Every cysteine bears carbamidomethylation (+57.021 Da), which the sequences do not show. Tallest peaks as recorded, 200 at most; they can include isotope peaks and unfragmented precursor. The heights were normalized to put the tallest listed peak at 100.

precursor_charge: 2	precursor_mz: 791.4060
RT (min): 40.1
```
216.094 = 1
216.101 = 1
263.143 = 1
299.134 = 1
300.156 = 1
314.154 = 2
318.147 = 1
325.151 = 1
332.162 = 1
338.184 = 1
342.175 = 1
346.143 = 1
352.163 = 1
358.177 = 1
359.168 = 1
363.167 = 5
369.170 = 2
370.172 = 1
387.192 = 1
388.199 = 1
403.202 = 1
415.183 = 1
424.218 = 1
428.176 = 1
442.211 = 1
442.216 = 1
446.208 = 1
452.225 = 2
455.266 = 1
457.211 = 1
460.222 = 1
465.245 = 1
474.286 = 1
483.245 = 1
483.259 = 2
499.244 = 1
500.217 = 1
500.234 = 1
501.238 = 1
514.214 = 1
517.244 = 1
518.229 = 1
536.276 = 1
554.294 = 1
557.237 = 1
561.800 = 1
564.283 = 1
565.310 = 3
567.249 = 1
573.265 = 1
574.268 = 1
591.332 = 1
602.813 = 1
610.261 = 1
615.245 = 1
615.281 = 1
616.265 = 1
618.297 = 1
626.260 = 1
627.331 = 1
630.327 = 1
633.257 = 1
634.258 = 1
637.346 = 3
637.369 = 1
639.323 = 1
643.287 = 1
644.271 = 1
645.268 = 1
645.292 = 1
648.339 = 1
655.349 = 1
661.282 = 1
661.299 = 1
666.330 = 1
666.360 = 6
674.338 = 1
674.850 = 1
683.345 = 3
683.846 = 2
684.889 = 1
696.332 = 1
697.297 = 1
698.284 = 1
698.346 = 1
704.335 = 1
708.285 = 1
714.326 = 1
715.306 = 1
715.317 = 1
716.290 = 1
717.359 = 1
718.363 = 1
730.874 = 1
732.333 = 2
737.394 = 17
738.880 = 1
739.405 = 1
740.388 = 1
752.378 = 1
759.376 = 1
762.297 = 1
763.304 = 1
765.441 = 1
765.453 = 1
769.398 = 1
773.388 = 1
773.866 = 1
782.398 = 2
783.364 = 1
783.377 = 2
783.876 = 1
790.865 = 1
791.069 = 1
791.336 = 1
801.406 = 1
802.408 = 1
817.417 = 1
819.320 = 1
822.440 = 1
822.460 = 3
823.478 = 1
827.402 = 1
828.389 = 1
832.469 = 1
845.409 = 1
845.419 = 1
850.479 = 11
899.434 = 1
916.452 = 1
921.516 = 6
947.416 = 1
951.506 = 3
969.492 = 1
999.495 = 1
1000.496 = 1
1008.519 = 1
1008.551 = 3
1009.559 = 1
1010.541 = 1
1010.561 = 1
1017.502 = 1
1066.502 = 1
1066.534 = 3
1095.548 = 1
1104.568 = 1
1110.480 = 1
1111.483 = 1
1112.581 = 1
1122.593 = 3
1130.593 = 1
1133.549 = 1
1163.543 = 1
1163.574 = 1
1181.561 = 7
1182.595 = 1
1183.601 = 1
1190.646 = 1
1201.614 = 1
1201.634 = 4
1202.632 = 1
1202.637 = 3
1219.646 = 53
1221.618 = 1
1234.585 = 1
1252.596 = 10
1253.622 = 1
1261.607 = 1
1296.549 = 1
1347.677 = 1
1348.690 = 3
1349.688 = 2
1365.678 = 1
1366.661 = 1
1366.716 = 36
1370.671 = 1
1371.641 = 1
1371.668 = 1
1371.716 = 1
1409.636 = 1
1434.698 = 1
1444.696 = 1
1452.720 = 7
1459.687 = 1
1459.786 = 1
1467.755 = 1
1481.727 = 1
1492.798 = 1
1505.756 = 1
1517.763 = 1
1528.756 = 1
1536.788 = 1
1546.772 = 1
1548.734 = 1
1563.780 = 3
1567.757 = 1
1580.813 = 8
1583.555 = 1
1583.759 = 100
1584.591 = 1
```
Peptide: SQFPNSAIATINYR, near certain
Modifications: none
Monoisotopic mass: 1580.7947 Da
Measured neutral mass: 1580.797 Da
Order taken from the database: S1-Q2, Y13-R14
Peak identities:
- b2, 216.101
- int(PNS), 299.134
- y2, 338.184
- b3-17, 346.143
- b3, 363.167
- int(PNSA), 370.172
- b4-18, 442.211
- int(FPNS), 446.208
- y3, 452.225
- b4, 460.222
- int(PNSAI), 483.259
- int(PNSAIA), 554.294
- b5-17, 557.237
- y10(2+), 561.800
- y4, 565.310
- b6-18, 643.287
- b6-17, 644.271
- b6-17 M+1, 645.268
- b6, 661.299
- y5, 666.360
- y12-18(2+), 674.850
- a7, 704.335
- b7-18, 714.326
- b7-17, 715.306
- b7, 732.333
- y6, 737.394
- y13-18(2+), 738.880
- parent-18(2+), 782.398
- a8, 817.417
- b8-18, 827.402
- b8-17, 828.389
- y7-18, 832.469
- b8, 845.419
- y7, 850.479
- b9-17, 899.434
- b9, 916.452
- y8, 921.516
- b10-18, 999.495
- b10-18 M+1, 1000.496
- y9, 1008.551
- y9 M+1, 1009.559
- y9 M+2, 1010.561
- b10, 1017.502
- b11-18, 1112.581
- y10, 1122.593
- b11, 1130.593
- y11-18, 1201.634
- y11-18 M+1, 1202.632
- y11-18 M+1, 1202.637
- y11, 1219.646
- y12, 1366.716
Probable second peptide in the scan: MSLADDEGKYWLR [z=2] - b3 332.162, b4 403.202, y3 474.286, b5 518.229, b6 633.257, y4 637.346, b7 762.297, y5 765.441, b8 819.320, y6 822.460, b9 947.416, y7 951.506, y8 1066.534, b10 1110.480, y9 1181.561, y10 1252.596, y11 1365.678, b12 1409.636, y12 1452.720

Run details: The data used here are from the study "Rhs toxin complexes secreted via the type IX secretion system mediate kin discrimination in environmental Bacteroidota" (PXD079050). organism=Chryseobacterium nematophagum. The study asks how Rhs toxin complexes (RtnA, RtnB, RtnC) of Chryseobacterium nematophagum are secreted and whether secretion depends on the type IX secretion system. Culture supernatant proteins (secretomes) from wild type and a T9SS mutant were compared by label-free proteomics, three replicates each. Experimental condition: material: culture supernatant (secreted proteins); genotype: wild type; time: overnight culture; extract: TCA precipitation. enzyme=trypsin. MS instrument: timsTOF HT.